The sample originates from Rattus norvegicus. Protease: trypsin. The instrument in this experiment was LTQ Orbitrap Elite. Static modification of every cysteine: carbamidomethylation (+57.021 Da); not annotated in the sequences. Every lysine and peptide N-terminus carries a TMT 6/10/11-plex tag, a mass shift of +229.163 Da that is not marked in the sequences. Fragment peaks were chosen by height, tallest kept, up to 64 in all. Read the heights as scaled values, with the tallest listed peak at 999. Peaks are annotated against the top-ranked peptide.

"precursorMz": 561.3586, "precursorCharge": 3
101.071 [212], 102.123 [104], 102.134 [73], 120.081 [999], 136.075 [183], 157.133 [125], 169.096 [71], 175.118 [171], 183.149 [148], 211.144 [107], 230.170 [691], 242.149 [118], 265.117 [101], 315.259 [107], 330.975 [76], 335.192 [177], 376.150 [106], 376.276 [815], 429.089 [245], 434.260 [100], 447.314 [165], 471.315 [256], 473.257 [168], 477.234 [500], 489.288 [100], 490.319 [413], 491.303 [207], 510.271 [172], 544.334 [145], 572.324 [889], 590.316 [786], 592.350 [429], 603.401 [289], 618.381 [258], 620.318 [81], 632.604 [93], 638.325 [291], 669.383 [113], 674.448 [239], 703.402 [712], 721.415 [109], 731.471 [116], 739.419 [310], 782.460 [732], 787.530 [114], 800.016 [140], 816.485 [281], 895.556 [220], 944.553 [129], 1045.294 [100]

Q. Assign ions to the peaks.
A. 376.276 = y1 | 490.319 = y2 | 603.401 = y3 | 674.448 = y4 | 787.530 = y5 | 473.257 = b3 | 572.324 = b4 | 669.383 = b5 | 782.460 = b6 | 895.556 = b7 | 544.334 = a4 | 230.170 = intact tag

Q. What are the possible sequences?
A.
1) DAGVPIILAINK	0.99

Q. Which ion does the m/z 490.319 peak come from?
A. m/z 490.319 is identified as y2, representing the last 2 residues (NK), charge 1+.